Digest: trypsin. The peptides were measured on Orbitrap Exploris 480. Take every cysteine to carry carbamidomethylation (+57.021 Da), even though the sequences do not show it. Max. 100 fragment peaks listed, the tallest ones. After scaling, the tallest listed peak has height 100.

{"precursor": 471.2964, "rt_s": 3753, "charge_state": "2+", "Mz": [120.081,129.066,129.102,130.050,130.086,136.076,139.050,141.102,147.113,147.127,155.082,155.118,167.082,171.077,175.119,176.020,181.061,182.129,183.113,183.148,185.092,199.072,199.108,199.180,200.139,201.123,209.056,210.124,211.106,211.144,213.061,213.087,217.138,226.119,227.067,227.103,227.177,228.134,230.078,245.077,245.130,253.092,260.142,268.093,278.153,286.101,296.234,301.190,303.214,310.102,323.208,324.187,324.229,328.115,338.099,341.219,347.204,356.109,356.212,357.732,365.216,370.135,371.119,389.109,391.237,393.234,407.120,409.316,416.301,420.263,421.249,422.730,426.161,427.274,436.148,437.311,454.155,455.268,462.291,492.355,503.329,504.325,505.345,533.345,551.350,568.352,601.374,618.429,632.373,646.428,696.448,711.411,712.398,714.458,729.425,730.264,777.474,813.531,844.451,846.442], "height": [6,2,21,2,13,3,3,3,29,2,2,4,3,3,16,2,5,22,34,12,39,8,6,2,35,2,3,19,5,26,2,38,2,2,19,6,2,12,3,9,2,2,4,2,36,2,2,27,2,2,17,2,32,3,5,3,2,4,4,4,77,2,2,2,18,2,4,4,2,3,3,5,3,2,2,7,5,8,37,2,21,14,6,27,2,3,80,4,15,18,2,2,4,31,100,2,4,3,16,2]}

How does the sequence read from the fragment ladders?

Precursor neutral mass is 940.578 Da (m/z 471.2964, charge state 2+).

y series | from C-terminus | start H2O + H+ (19.018):
y1 147.113: +128.095 = K
y2 278.153: +131.040 = M
y3 391.237: +113.084 = L/I
y4 504.325: +113.088 = L/I
y5 601.374: +97.049 = P
y6 714.458: +113.084 = L/I
y7 813.531: +99.073 = V
The gap from the last y ion to the whole peptide (MH+) is 128.05, which corresponds to Q

b-ion series, N-terminus onward, starting at 1.007 (a proton):
b2 228.134: +227.127 = a gap that may be A + R, or L/I + N, or Q + V (this step gives no order)
b3 341.219: +113.085 = L/I
b5 551.350: +210.131 = a gap that may be L/I + P (this step gives no order)
Remaining mass between the last b ion and MH+ - H2O: 372.22 = an open gap

Match: QVLPLIMK, calculated mass 940.578 Da. The masses do not tell L from I, so that choice is not read from the ladders.

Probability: 99%
Peak annotations: y1 147.113, y2 278.153, y3 391.237, y4 504.325, y5 601.374, y5(2+) 301.190, y6 714.458, y6(2+) 357.732, y7 813.531, b2 228.134, b3 341.219, b5 551.350, y1-18 129.102, y1-17 130.086, y2-18 260.142, b2-18 210.124, b2-17 211.106, b3-18 323.208, b4-18 420.263, b4-17 421.249, b5-18 533.345, b6-18 646.428, b7-18 777.474, a2 200.139, precursor-18(2+) 462.291, int(LPL) 324.229, int(LPLI) 437.311, int(PLIM) 455.268